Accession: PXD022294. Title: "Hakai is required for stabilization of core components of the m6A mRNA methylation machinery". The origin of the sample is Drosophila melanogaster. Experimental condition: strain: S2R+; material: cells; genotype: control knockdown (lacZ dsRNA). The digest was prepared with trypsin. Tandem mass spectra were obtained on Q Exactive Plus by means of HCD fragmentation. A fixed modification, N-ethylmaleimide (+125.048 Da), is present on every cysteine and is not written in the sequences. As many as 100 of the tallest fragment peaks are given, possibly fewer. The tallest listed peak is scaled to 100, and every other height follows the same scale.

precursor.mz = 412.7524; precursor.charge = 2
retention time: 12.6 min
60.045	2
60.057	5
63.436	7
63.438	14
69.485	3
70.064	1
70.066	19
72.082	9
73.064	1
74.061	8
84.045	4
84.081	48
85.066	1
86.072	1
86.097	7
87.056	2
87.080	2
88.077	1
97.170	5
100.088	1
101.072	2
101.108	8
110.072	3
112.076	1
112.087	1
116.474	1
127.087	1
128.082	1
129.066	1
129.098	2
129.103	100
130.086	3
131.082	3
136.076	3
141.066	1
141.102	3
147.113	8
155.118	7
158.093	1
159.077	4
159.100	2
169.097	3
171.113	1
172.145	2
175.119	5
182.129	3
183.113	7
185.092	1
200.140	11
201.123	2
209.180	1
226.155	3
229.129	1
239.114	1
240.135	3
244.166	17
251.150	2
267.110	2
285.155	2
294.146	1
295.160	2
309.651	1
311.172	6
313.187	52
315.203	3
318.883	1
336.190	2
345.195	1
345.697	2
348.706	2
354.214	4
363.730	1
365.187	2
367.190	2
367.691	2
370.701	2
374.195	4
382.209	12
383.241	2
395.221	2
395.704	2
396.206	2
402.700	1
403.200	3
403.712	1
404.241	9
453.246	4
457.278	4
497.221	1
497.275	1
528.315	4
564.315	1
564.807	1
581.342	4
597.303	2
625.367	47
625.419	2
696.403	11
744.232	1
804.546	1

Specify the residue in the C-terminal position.
Lysine [K].

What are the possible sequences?
1) KAPAAAAPK (confidence 0.99)

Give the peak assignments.
immonium P at 70.066, immonium K-NH3 at 84.081, a1 at 101.108, y1-H2O at 129.103, y1-NH3 at 130.086, y1 at 147.113, a2 at 172.145, b2-H2O at 182.129, b2-NH3 at 183.113, b2 at 200.140, y2-H2O at 226.155, int APA at 240.135, y2 at 244.166, int AAAA at 285.155, int APAA at 311.172, y7^2 at 313.187, y3 at 315.203, y8^2 at 348.706, int PAAAA at 382.209, parent-NH3^2 at 404.241, y5 at 457.278, y6 at 528.315, b7-NH3 at 564.315, b7 at 581.342, y7 at 625.367, y8 at 696.403

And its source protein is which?
Large ribosomal subunit protein eL22 (RpL22, P50887), residues 92 to 100.

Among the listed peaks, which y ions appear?
y1, y2, y3, y5, y6, y7 and y8.

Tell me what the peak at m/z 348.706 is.
That's y8^2 at m/z 348.706, in other words the last 8 residues (APAAAAPK), charge 2+.